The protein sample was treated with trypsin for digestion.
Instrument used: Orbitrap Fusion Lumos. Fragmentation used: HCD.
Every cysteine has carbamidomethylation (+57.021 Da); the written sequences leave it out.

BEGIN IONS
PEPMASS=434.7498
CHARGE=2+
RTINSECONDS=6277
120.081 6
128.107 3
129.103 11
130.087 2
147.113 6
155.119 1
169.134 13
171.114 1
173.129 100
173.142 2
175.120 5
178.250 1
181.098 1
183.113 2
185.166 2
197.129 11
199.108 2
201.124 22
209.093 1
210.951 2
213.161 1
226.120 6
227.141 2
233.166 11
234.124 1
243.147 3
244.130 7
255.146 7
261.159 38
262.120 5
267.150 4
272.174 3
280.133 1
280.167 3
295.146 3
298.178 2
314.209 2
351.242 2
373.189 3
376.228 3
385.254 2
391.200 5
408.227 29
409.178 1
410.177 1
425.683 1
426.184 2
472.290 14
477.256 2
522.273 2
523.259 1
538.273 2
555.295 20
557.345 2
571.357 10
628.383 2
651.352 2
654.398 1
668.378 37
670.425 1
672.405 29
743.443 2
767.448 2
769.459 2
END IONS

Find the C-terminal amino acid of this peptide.
The residue is lysine (K).

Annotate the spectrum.
147.113: y1
261.159: y2
408.227: y3
555.295: y4
668.378: y5
767.448: y6
201.124: b2
314.209: b3
129.103: y1-H2O
130.087: y1-NH3
243.147: y2-H2O
244.130: y2-NH3
391.200: y3-NH3
538.273: y4-NH3
651.352: y5-NH3
183.113: b2-H2O
173.129: a2
185.166: int VL-CO
213.161: int VL
234.124: int FN-CO
262.120: int FN
267.150: int FF-CO
295.146: int FF
522.273: int LFFN
120.081: immonium F

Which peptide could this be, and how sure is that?
TVLFFNK (confidence 99%)

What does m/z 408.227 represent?
For m/z 408.227, the assignment is y3: the last 3 residues (FNK), charge 1+.

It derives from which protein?
Probable clathrin heavy chain 1 (chc-1, P34574), residues 1437 to 1443.